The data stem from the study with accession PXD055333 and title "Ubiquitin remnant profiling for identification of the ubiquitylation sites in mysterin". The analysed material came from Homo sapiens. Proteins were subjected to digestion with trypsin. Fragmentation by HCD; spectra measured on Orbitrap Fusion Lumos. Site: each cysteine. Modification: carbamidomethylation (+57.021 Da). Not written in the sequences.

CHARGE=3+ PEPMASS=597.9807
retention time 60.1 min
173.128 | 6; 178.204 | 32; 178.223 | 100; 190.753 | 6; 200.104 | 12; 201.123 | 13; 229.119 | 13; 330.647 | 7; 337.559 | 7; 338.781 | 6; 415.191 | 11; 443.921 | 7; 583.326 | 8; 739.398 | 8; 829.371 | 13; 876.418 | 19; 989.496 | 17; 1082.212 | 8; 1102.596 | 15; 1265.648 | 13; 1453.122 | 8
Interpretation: VEAQVYILSK[GG]EEGGR
Confidence: 0.90
Next best: -
Modifications: a diglycine remnant of ubiquitin on K10
Calculated monoisotopic mass: 1790.9163 Da
Precursor mass error: +2.2 ppm
Explained intensity: 28%
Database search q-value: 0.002
From protein: Elongation factor Tu, mitochondrial (TUFM, P49411)
Protein's organism: Homo sapiens
Measured neutral mass: 1790.920 Da
Labelled peaks: y7 (876.418); y8 (989.496); y9 (1102.596); y10 (1265.648); b2 (229.119); a2 (201.123)